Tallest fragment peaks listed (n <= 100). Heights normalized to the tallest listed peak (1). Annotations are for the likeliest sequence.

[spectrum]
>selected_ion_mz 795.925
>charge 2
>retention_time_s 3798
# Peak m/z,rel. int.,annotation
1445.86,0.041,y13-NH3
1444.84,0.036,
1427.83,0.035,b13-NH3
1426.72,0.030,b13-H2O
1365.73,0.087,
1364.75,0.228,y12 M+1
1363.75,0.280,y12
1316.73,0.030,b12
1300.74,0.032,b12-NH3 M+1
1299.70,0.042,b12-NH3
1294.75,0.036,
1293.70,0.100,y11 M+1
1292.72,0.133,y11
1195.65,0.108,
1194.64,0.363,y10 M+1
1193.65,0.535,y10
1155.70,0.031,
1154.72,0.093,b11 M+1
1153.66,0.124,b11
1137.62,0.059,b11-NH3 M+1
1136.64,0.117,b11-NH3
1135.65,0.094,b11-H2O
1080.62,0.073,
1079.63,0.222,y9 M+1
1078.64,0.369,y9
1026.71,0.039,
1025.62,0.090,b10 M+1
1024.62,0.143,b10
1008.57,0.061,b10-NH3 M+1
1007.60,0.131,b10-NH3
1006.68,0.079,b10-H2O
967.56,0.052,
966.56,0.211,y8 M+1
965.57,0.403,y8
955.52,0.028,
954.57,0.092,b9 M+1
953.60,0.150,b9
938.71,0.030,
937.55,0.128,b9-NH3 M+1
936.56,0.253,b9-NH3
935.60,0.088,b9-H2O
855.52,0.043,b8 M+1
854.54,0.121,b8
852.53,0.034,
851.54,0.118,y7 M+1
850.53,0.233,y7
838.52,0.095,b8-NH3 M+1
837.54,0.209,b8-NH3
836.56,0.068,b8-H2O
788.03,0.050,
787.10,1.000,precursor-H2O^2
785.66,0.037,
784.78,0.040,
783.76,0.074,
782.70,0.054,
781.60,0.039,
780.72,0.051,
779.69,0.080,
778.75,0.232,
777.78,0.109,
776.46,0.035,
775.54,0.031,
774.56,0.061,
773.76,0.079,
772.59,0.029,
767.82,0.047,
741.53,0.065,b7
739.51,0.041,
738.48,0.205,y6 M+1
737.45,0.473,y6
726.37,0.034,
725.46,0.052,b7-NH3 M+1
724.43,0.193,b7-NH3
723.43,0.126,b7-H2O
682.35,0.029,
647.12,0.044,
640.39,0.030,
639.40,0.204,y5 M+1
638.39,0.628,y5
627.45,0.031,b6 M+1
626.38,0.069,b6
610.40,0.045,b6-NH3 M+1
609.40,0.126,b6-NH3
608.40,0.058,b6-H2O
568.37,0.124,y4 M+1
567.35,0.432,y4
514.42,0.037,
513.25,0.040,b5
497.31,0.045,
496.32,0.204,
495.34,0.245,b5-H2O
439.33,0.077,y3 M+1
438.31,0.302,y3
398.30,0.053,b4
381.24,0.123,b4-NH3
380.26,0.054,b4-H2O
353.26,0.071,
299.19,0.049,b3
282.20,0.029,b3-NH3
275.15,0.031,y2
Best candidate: QVAVDLDIVAEYQK [very high]
Share of listed intensity explained: 83%; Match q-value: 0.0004; Observed mass: 1589.835 Da; Residues whose order the peaks leave open: Q1-V2, Q13-K14

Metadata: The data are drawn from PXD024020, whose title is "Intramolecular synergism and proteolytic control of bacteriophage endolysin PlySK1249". Species listed for the study: Streptococcus agalactiae FSL S3-026 and Streptococcus dysgalactiae subsp. equisimilis SK1249. Protease used: trypsin. Fragments were measured at unit resolution, so match them within 0.5 m/z.